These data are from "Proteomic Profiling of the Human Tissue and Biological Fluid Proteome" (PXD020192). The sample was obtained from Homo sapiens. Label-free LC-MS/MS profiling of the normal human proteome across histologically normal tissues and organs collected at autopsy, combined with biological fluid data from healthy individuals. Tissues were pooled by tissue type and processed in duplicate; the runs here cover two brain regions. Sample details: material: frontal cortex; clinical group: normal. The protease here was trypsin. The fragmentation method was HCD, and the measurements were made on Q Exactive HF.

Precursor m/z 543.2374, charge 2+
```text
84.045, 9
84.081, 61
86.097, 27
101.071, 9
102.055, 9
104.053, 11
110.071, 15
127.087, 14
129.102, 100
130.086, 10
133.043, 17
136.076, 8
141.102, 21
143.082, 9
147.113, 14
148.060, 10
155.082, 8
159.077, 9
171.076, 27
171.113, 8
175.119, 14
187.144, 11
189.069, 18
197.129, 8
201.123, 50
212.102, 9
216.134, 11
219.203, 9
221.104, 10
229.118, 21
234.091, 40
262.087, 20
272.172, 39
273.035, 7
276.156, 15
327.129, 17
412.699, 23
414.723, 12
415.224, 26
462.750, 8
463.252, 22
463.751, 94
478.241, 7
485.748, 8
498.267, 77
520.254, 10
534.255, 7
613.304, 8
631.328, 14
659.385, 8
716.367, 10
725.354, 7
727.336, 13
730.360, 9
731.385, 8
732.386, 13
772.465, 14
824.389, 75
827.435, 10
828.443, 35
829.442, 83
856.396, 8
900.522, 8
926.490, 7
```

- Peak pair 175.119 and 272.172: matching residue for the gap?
  The gap is 97.053, which matches proline (P), residue mass 97.053.

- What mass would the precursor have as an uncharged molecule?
  1084.460 Da, which is the difference m/z − 1.00728 multiplied by 2.

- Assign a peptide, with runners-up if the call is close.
  C[Carbamidomethyl]TPNDPEPR, 99%

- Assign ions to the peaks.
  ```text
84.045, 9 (E-18 immonium)
84.081, 61 (unknown)
86.097, 27 (unknown)
101.071, 9 (unknown)
102.055, 9 (E immonium)
104.053, 11 (unknown)
110.071, 15 (unknown)
127.087, 14 (unknown)
129.102, 100 (unknown)
130.086, 10 (unknown)
133.043, 17 (a1)
136.076, 8 (unknown)
141.102, 21 (unknown)
143.082, 9 (unknown)
147.113, 14 (unknown)
148.060, 10 (unknown)
155.082, 8 (unknown)
159.077, 9 (unknown)
171.076, 27 (unknown)
171.113, 8 (unknown)
175.119, 14 (y1)
187.144, 11 (unknown)
189.069, 18 (unknown)
197.129, 8 (unknown)
201.123, 50 (unknown)
212.102, 9 (unknown)
216.134, 11 (unknown)
219.203, 9 (unknown)
221.104, 10 (unknown)
229.118, 21 (unknown)
234.091, 40 (a2)
262.087, 20 (b2)
272.172, 39 (y2)
273.035, 7 (unknown)
276.156, 15 (unknown)
327.129, 17 (internal-PND)
412.699, 23 (y7(2+))
414.723, 12 (unknown)
415.224, 26 (unknown)
462.750, 8 (unknown)
463.252, 22 (unknown)
463.751, 94 (unknown)
478.241, 7 (unknown)
485.748, 8 (unknown)
498.267, 77 (y4)
520.254, 10 (unknown)
534.255, 7 (unknown)
613.304, 8 (unknown)
631.328, 14 (unknown)
659.385, 8 (unknown)
716.367, 10 (unknown)
725.354, 7 (unknown)
727.336, 13 (y6)
730.360, 9 (unknown)
731.385, 8 (unknown)
732.386, 13 (unknown)
772.465, 14 (unknown)
824.389, 75 (y7)
827.435, 10 (unknown)
828.443, 35 (unknown)
829.442, 83 (unknown)
856.396, 8 (unknown)
900.522, 8 (unknown)
926.490, 7 (unknown)
```

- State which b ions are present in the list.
  b2.

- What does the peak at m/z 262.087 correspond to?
  The ion observed at m/z 262.087 is b2. It represents the first 2 residues (CT), charge 1+.